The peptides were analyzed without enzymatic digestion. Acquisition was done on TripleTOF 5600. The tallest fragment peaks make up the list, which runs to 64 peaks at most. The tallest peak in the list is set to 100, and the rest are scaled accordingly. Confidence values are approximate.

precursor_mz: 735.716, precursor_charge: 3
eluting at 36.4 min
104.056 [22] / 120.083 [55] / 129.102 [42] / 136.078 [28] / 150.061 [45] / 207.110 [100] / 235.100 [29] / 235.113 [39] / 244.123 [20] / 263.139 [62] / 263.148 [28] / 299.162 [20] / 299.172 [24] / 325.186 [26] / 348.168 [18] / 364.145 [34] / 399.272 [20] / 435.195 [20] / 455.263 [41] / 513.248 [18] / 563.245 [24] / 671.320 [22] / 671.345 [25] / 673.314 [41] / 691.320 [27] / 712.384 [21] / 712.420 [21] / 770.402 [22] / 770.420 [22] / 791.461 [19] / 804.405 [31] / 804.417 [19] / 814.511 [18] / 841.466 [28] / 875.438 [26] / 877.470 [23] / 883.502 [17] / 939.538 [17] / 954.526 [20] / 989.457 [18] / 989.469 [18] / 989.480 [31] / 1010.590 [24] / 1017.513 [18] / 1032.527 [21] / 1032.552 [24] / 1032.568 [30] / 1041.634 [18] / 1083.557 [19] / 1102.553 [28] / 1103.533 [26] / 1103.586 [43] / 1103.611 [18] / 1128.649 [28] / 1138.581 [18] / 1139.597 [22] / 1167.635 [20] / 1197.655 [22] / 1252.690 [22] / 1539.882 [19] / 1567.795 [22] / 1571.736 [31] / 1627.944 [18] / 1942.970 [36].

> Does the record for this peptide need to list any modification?
No modification to report.

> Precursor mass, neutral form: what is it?
By the relation M = (m/z − 1.00728) × 3, M is 2204.126 Da.

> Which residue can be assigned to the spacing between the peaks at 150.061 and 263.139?
The observed gap, 113.078, agrees with the residue mass of leucine or isoleucine (L/I), 113.084.

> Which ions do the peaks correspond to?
{"a2": 207.110, "y2": 263.139, "F immonium": 120.083, "y1": 150.061, "y10": 1103.586, "b7-H2O": 673.314, "b2": 235.113, "b19": 1942.970, "b3": 364.145, "b8": 804.405, "b11": 1102.553, "b7": 691.320, "b9": 875.438, "b5": 563.245, "int. LAN": 299.172, "y17-NH3 2+": 877.470, "y15-H2O": 1567.795, "y9": 1032.527, "b4": 435.195, "b10": 989.469}

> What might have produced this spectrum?
SFEAQGALANIAVDKANLEIM
Match confidence: firm

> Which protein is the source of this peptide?
HLA class II histocompatibility antigen, DR alpha chain (HLA-DRA, P01903), residues 78 to 98.

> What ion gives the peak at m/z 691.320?
The peak at m/z 691.320 comes from b7, that is, the first 7 residues (SFEAQGA), charge 1+.